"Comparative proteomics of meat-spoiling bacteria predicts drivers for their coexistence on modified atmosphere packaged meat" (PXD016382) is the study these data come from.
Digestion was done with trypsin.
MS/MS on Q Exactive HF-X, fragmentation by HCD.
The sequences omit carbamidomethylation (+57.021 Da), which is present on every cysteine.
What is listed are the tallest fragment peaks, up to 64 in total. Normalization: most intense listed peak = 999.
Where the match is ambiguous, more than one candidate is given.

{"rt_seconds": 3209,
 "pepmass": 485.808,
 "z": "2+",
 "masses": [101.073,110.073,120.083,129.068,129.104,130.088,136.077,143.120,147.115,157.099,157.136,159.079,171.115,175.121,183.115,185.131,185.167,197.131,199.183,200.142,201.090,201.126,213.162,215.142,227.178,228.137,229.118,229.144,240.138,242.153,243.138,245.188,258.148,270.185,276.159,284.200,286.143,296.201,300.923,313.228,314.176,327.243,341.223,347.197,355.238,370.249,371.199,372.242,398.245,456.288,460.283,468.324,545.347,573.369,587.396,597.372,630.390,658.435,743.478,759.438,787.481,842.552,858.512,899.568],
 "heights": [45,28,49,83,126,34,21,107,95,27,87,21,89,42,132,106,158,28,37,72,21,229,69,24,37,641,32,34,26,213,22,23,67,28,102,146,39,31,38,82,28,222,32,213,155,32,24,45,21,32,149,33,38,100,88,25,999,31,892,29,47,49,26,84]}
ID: AGVLGLLAEK (high)
Mods: none | Elemental formula: C44H79N11O13 | Theoretical neutral mass: 969.5859 Da | Intensity explained: 76% | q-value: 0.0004 | Protein's organism: Carnobacterium maltaromaticum | Neutral mass: 969.601 Da
Peak identities:
m/z 101.073: a2
m/z 129.068: b2
m/z 129.104: y1-H2O
m/z 130.088: y1-NH3
m/z 143.120: int(LG-CO)
m/z 147.115: y1
m/z 157.099: int(GV)
m/z 157.136: int(LA-CO)
m/z 171.115: int(LG)
m/z 185.131: int(LA)
m/z 185.167: int(VL-CO)
m/z 199.183: int(LL-CO)
m/z 200.142: a3
m/z 201.090: int(AE)
m/z 213.162: int(VL)
m/z 227.178: int(LL)
m/z 228.137: b3
m/z 258.148: y2-H2O
m/z 270.185: int(GVL)
m/z 276.159: y2
m/z 284.200: int(LGL)
m/z 313.228: a4
m/z 314.176: int(LAE)
m/z 341.223: b4
m/z 347.197: y3
m/z 355.238: int(GLLA)
m/z 370.249: a5
m/z 372.242: y7²⁺
m/z 398.245: b5
m/z 460.283: y4
m/z 573.369: y5
m/z 630.390: y6
m/z 743.478: y7
m/z 842.552: y8
m/z 899.568: y9